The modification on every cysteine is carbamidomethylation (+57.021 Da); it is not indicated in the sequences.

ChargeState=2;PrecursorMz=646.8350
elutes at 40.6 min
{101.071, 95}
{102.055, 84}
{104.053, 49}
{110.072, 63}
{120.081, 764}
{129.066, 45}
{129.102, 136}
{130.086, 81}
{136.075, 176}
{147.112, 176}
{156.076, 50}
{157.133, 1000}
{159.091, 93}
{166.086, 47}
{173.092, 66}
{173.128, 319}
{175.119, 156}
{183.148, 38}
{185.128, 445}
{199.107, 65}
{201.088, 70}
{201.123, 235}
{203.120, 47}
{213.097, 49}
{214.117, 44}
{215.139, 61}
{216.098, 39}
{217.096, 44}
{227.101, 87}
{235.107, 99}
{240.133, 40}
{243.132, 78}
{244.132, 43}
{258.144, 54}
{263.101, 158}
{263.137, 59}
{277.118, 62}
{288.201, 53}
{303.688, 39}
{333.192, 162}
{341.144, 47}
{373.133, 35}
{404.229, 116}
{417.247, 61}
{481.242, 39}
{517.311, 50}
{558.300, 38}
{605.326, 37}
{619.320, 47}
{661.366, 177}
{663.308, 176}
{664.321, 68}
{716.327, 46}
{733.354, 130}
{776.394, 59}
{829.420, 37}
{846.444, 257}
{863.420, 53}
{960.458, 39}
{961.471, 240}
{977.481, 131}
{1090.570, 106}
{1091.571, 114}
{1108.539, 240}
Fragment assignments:
mz,ion
147.11,y1+ +K
333.19,y2+ +W
404.23,y3+ +A
517.31,y4+ +L
661.37,y6+ +GS
846.44,y8+ +GQ
961.47,y9+ +D
481.24,y9++
1108.54,y10+ +F
185.13,b2+ +AI
129.10,y1-H2O+
130.09,y1-NH3+
829.42,y8-NH3+
157.13,a2+
173.13,internal-SL-CO
201.12,internal-SL
235.11,internal-FD-CO
240.13,internal-GSL-H2O
258.14,internal-GSL
263.10,internal-FD
101.07,imm(Q)
120.08,imm(F)
159.09,imm(W)
Candidates:
1. AIFDGQGSLAWK (99%)
PTMs: none; Chemical formula: C60H89N15O17; Monoisotopic mass: 1291.6561 Da; Precursor mass error: -0.5 ppm; Bond coverage: 8 of 11; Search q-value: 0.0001; Neutral mass: 1291.655 Da; Order not shown by the fragments: A1-I2, G5-Q6, G7-S8

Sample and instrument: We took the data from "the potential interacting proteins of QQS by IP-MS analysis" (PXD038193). Derived from Arabidopsis thaliana. Sample details: material: anthers; time: flower stage 12-15; genotype: wild type; extract: anti-FLAG immunoprecipitation. Digested with trypsin. The mass spectrometer used was LTQ, with HCD as the fragmentation method.